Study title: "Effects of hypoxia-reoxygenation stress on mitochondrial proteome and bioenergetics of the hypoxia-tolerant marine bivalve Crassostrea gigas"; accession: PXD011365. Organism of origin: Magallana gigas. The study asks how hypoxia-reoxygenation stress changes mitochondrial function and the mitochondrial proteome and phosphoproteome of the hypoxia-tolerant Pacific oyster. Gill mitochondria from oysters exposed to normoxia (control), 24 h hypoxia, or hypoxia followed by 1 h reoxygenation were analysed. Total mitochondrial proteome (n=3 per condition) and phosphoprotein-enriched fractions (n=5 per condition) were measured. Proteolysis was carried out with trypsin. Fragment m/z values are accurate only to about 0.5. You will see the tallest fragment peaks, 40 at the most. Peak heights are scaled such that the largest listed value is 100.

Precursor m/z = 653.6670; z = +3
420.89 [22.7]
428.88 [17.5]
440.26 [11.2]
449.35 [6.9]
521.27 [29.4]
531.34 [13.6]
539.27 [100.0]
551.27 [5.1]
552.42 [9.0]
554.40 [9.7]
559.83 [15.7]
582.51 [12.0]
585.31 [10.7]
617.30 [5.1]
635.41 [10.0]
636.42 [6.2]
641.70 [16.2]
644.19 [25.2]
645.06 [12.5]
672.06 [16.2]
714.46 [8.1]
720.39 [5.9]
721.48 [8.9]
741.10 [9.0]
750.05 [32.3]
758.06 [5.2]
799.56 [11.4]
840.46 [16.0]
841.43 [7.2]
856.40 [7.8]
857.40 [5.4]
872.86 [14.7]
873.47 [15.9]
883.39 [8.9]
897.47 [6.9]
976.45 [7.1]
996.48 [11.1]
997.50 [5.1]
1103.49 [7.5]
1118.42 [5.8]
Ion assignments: {"y5": 585.31, "y8": 856.40, "y8^2": 428.88, "y12^2": 672.06, "y13^2": 721.48, "y14^2": 750.05, "y15^2": 799.56, "y16^2": 872.86, "y16^3": 582.51, "b6": 617.30, "b10": 1103.49, "b10^2": 552.42, "b12^2": 644.19, "b7-H2O": 714.46, "b12-H2O^2": 635.41, "y8 M+1": 857.40}
Best hit: ITFVGVDNKEPSSPESPR (prob. 90%)
PTMs: none | Elemental formula: C85H135N23O30 | Mass error: +2.4 ppm | Explained intensity: 36% | Stretches of unproven order: I1-T2, D7-E10, P11-S12, P14-R18